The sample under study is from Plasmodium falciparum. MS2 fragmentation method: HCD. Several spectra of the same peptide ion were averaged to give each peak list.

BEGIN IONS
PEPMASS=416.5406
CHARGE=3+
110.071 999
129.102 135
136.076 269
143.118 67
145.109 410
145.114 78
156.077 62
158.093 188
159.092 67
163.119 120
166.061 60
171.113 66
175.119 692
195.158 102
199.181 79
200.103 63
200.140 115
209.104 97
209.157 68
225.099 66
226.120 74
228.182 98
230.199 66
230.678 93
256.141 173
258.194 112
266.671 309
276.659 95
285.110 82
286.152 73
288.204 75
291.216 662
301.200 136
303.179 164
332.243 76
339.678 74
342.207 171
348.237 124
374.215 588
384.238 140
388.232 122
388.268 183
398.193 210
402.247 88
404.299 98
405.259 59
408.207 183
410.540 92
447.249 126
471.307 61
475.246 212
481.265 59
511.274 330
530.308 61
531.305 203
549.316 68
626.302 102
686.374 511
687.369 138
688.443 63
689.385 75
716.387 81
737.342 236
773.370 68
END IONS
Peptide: (itraq4)-LGC(cam)FDHAQR 99%
Modified residues: an iTRAQ 4-plex tag on the N-terminus and carbamidomethylation on C3; Formula: C50[13C]3H82N17[15N]O15S; Share of listed intensity explained: 44%; Residues whose order the peaks leave open: G2-C3
Fragment ions: 110.071 imm. H; 145.109 tag ion; 158.093 y1-NH3; 175.119 y1; 230.199 a1; 256.141 y4 2+; 258.194 b1; 286.152 y2-NH3; 303.179 y2; 374.215 y3; 410.540 prec-H2O 3+; 447.249 a3; 475.246 b3; 511.274 y4; 626.302 y5; 737.342 b5; 773.370 y6